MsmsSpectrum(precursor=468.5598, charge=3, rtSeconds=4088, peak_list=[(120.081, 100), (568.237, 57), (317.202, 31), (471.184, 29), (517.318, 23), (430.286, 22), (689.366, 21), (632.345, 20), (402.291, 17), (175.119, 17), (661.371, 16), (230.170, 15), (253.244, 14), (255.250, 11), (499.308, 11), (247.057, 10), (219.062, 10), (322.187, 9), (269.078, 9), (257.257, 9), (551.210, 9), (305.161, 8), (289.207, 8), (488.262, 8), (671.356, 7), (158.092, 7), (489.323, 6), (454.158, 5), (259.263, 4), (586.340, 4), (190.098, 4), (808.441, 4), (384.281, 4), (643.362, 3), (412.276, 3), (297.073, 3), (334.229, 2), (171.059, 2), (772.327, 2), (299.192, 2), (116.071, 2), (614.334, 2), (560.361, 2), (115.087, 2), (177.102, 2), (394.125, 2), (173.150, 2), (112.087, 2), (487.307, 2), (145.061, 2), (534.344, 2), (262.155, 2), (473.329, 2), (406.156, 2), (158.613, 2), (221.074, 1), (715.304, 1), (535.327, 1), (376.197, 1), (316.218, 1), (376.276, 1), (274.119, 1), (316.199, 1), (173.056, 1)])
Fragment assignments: 112.087 = imm(R-NH3) | 120.081 = imm(F) | 145.061 = internal N[+0.9840]G-CO | 158.092 = y1-NH3 | 173.056 = internal N[+0.9840]G | 175.119 = y1 | 219.062 = internal PC[+45.9877]-CO | 230.170 = cleaved tag | 247.057 = internal PC[+45.9877] | 269.078 = internal C[+45.9877]F-CO | 289.207 = a1 | 297.073 = internal C[+45.9877]F | 305.161 = y2-NH3 | 317.202 = b1 | 322.187 = y2 | 394.125 = internal FPC[+45.9877] | 402.291 = a2 | 412.276 = b2-H2O | 430.286 = b2 | 454.158 = y3-NH3 | 471.184 = y3 | 489.323 = a3 | 499.308 = b3-H2O | 517.318 = b3 | 551.210 = y4-NH3 | 568.237 = y4 | 614.334 = b4-H2O | 632.345 = b4 | 661.371 = a5 | 671.356 = b5-H2O | 689.366 = b5 | 715.304 = y5 | 772.327 = y6
Best hit: [+229.1629]-SISN[+0.9840]GFPC[+45.9877]FR
Est. probability: 0.90
Protein: Albumin-2 (KIW84_012700, A0A9D5BII4)
Species: Pisum sativum
Measured neutral mass: 1402.658 Da

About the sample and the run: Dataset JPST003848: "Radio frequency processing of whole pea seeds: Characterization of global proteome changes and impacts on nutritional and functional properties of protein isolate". Organism(s): Lathyrus oleraceus subsp. oleraceus. Digested with trypsin. The instrument in this experiment was Q Exactive.